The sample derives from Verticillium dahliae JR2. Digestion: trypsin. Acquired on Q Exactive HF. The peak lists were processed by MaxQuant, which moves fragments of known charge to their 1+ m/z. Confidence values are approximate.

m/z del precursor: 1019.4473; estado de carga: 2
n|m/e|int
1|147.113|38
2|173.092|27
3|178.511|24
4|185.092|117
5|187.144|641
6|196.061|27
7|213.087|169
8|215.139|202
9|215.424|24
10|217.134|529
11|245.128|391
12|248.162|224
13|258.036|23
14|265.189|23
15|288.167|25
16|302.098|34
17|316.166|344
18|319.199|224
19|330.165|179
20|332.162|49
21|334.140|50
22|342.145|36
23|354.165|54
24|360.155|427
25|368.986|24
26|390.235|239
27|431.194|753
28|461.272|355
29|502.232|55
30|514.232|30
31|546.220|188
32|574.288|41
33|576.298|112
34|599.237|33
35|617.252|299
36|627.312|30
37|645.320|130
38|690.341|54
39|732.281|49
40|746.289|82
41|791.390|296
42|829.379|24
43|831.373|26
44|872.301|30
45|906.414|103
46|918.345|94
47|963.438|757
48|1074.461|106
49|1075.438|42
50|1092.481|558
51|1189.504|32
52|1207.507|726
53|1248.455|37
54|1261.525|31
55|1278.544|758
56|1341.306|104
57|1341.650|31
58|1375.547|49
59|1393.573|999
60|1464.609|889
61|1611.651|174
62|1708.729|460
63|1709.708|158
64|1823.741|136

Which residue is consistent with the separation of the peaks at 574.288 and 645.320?
The gap amounts to 71.032; the matching residue is alanine (A) at residue mass 71.037.

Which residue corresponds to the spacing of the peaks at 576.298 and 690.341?
A residue mass of 114.043, that of asparagine (N), matches the observed gap of 114.043.

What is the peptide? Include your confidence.
  TIDPFADADEGDTNDAAATK (99%)

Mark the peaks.
  1393.573 y14
  1464.609 y15
  1278.544 y13
  963.438 y10
  431.194 int DPFA
  1207.507 y12
  187.144 a2
  1092.481 y11
  217.134 int PF-CO
  1708.729 y17
  360.155 int DPF
  245.128 int PF
  461.272 y5
  316.166 int PFA
  791.390 y8
  390.235 y4
  319.199 y3
  248.162 y2
  215.139 b2
  330.165 b3
  213.087 int DP
  1823.741 y18
  645.320 b6
  185.092 int DP-CO
  576.298 y6
  1074.461 y11-H2O
  906.414 y9
  502.232 int PFADA
  690.341 y7
  334.140 int FAD
  574.288 b5
  147.113 y1
  302.098 int DAD
  1189.504 y12-H2O
  1261.525 y13-NH3
  627.312 b6-H2O
  173.092 int AT

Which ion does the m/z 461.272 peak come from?
The identity of the m/z 461.272 peak is y5: the last 5 residues (AAATK), charge 1+.

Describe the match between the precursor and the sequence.
With a calculated m/z of 1019.4478, the error comes to -0.5 ppm.

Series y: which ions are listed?
y1, y2, y3, y4, y5, y6, y7, y8, y9, y10, y11, y12, y13, y14, y15, y17 and y18.

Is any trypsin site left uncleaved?
It has none.